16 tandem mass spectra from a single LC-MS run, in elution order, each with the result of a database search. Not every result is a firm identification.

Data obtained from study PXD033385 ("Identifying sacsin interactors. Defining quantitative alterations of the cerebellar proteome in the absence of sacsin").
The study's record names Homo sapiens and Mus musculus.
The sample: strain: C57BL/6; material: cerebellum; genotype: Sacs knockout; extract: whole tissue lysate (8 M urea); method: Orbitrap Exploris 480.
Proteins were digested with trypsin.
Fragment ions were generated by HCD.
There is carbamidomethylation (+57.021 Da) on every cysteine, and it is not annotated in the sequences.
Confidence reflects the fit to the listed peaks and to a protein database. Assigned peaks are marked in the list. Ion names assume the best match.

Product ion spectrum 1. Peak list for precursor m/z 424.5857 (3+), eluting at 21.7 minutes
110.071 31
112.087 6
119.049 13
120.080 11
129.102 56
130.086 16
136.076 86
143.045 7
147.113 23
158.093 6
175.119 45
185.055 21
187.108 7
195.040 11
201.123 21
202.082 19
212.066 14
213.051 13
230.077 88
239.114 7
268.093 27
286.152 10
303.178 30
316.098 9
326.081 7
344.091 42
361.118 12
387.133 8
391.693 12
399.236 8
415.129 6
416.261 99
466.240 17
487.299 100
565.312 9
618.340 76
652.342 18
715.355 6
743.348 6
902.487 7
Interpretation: no reliable match
Measured neutral mass: 1270.735 Da

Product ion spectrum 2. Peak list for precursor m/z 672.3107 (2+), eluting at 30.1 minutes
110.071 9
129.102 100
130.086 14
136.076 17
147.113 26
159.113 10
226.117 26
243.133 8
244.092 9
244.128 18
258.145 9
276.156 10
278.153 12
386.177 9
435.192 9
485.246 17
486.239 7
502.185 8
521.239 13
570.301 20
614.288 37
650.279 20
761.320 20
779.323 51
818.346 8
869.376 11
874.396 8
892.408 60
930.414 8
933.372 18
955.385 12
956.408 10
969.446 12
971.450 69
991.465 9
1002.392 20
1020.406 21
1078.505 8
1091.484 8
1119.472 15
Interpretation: unidentified
Measured neutral mass: 1342.607 Da

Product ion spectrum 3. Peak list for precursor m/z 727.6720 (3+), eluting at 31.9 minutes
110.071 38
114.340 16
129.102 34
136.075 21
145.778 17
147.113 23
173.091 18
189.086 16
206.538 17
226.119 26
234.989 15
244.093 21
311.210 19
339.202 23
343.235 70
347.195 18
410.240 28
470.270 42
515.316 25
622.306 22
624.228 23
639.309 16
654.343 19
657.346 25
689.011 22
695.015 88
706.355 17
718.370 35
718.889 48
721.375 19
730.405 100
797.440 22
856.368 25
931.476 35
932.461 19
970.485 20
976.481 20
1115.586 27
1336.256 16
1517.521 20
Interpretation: unassigned
Measured neutral mass: 2179.994 Da

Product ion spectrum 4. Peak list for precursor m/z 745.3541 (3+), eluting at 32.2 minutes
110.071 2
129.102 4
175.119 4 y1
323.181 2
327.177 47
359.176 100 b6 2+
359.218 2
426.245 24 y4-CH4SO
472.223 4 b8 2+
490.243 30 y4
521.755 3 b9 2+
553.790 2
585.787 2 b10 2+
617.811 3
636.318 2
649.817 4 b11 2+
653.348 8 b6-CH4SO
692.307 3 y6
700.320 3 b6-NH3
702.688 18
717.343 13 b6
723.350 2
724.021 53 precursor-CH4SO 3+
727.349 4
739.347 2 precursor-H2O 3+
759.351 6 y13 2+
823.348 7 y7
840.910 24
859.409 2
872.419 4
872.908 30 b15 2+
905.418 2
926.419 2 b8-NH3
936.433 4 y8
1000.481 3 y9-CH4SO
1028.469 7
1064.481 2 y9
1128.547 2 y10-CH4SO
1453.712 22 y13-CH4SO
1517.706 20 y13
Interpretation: RRAM[Oxidation]ADPEVQQIMSDPAM[Oxidation]R - 0.99
Intensity explained: 74%
Measured neutral mass: 2233.040 Da

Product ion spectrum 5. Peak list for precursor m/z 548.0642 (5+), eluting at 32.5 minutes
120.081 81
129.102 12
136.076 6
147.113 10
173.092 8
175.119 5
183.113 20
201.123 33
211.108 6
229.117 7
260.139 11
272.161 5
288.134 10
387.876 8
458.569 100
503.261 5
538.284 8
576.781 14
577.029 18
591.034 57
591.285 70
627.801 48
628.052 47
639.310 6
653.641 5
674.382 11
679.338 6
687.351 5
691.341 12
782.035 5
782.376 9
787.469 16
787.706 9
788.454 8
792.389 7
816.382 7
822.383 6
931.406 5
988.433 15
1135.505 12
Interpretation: unidentified
Measured neutral mass: 2735.285 Da

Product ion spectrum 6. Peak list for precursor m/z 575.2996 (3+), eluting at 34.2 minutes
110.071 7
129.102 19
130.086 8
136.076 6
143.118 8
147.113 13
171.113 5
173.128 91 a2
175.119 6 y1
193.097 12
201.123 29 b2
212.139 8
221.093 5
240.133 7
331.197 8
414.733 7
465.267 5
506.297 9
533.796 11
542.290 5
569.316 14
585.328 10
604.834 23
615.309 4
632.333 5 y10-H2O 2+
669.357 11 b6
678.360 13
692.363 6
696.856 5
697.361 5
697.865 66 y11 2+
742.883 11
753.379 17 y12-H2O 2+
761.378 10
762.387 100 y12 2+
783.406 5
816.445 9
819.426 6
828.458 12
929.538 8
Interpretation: SLEIEPRNCKQPPR - 0.25 or other - 0.75
Measured neutral mass: 1722.877 Da

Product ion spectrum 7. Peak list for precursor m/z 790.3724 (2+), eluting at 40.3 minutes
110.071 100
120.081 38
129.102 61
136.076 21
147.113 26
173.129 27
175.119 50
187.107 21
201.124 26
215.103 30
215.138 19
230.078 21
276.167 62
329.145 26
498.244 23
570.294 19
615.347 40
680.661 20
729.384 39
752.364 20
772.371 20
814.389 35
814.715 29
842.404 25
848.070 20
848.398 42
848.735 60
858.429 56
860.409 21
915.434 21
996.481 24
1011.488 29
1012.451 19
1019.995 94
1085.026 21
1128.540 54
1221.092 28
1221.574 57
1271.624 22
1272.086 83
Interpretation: none found
Measured neutral mass: 1578.730 Da

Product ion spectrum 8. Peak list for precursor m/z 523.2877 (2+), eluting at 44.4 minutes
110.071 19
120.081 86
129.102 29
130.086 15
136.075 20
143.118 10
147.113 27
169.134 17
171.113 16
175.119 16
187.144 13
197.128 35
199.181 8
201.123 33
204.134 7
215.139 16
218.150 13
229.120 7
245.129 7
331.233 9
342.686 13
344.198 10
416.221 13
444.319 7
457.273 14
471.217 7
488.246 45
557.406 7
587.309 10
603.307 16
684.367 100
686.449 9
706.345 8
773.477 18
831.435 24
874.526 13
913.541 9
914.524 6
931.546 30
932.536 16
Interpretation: not identified
Measured neutral mass: 1044.561 Da
Several fragments fit a peptide of similar m/z: LGTSELLLAK/2 at m/z 522.82, with y1 147.113, b2 171.113, y2 218.150, y3 331.233, y4 444.319, y5 557.406, y6 686.449, y7 773.477, y8 874.526, y9 931.546

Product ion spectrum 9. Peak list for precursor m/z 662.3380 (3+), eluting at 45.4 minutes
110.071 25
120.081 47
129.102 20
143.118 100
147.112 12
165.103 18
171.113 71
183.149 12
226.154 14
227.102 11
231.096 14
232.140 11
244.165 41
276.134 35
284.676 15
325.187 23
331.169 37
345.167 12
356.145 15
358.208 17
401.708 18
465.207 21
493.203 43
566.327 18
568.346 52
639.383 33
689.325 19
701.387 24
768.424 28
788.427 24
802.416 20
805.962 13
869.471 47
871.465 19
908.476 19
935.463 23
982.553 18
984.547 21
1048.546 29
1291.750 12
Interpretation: no confident match
Measured neutral mass: 1983.992 Da

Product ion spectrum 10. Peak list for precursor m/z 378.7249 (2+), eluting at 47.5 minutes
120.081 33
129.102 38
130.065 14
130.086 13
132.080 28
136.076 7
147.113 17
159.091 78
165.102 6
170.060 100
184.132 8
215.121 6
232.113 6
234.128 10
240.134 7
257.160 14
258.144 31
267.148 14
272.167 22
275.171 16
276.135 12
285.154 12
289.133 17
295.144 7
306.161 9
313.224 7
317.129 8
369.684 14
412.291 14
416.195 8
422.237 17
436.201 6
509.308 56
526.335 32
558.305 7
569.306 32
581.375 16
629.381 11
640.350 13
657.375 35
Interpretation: unassigned
Measured neutral mass: 755.435 Da

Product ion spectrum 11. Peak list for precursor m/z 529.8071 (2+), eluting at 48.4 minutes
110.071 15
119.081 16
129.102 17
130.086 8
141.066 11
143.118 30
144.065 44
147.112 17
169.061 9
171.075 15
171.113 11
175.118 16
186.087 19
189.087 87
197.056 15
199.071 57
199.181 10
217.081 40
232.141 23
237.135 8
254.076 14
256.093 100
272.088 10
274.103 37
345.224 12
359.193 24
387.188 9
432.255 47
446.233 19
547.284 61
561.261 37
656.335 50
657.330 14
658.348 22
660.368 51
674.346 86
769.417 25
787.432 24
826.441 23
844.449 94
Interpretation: unknown
Measured neutral mass: 1057.600 Da

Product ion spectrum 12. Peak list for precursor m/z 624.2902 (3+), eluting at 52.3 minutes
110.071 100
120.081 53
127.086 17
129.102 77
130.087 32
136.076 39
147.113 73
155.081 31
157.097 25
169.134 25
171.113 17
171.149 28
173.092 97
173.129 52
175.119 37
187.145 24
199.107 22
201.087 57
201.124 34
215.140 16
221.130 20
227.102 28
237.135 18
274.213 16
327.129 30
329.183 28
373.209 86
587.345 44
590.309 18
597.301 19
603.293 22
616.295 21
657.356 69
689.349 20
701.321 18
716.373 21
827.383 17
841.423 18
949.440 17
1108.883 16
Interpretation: unassigned
Measured neutral mass: 1869.849 Da

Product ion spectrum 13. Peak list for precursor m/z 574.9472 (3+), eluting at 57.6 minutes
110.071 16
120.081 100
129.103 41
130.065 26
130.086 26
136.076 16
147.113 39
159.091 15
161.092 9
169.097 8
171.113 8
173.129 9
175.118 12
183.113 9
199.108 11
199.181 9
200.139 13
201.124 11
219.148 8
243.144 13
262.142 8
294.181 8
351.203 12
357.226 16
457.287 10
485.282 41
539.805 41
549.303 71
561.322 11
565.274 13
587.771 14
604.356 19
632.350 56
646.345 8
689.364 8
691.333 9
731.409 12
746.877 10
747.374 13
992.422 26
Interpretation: not identified
Measured neutral mass: 1721.820 Da

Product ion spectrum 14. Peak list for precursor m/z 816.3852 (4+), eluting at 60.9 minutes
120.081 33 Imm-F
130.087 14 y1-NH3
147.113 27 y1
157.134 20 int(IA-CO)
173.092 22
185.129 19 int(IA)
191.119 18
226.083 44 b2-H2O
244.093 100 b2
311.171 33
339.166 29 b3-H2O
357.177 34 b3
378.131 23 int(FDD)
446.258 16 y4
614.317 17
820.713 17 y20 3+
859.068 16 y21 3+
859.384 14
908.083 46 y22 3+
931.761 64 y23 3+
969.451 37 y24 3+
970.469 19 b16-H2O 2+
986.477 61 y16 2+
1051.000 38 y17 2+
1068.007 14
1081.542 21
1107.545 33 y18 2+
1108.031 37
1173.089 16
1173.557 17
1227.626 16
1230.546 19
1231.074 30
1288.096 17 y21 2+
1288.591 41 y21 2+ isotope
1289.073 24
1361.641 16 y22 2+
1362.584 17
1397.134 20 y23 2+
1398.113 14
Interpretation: ENIIAFDDMIEPYRLHEDDKEQDIADK - 0.90
Intensity explained: 70%
Measured neutral mass: 3261.512 Da

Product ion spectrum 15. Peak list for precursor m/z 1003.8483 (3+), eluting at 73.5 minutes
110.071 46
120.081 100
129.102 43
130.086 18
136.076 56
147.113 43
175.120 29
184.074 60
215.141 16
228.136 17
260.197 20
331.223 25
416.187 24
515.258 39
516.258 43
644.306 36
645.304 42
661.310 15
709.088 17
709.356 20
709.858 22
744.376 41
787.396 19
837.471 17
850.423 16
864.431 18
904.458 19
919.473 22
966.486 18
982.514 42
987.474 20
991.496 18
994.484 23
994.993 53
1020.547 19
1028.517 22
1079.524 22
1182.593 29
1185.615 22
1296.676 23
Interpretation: none found
Measured neutral mass: 3008.523 Da

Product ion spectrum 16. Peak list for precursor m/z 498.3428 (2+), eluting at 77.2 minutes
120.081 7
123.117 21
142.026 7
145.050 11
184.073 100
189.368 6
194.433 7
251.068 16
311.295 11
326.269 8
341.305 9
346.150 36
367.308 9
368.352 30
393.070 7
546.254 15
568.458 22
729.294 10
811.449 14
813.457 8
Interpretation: not identified
Measured neutral mass: 994.671 Da